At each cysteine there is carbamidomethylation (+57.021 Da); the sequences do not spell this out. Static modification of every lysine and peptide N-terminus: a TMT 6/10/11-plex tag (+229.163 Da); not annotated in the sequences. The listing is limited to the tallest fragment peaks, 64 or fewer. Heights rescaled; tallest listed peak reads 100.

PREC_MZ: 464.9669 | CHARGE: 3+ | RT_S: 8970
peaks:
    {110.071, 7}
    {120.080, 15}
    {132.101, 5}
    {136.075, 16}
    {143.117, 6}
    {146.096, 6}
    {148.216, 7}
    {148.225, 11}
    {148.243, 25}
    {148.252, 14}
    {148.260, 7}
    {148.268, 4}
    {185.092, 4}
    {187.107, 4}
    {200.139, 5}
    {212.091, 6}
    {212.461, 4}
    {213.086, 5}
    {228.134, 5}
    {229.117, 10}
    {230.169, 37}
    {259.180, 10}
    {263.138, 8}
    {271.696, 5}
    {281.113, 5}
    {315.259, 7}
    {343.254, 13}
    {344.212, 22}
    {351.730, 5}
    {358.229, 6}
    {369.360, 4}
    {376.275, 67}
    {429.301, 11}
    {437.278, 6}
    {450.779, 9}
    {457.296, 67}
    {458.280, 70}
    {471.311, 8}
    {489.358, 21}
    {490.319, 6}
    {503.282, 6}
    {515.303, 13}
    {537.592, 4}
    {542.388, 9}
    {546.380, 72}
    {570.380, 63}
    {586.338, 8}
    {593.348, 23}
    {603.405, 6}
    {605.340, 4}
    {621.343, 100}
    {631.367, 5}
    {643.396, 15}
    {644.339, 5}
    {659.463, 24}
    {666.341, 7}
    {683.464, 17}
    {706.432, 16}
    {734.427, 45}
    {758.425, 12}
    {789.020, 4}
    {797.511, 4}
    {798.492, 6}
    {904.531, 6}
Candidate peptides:
- LDYILGLK: 99%
Modified residues: only the fixed ones | Molecular formula: C61[13C]8H115N11[15N]2O16 | Calculated monoisotopic mass: 1391.8794 Da | Precursor error: -0.4 ppm | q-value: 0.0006 | Protein match: Small ribosomal subunit protein uS4 (RPS9, A0ABI8AN47) | Location: 94-101
Assigned peaks: y1 376.275, y2 489.358, y3 546.380, y4 659.463, b1 343.254, b2 458.280, b3 621.343, b4 734.427, b6 904.531, a1 315.259, a3 593.348, a4 706.432, imm(Y) 136.075, tag ion 230.169

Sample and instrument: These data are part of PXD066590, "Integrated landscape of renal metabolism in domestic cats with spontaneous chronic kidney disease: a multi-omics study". Biological source: Felis catus. Sample details: material: kidney cortex. The protein sample was treated with trypsin for digestion. The instrument was Orbitrap Fusion Lumos.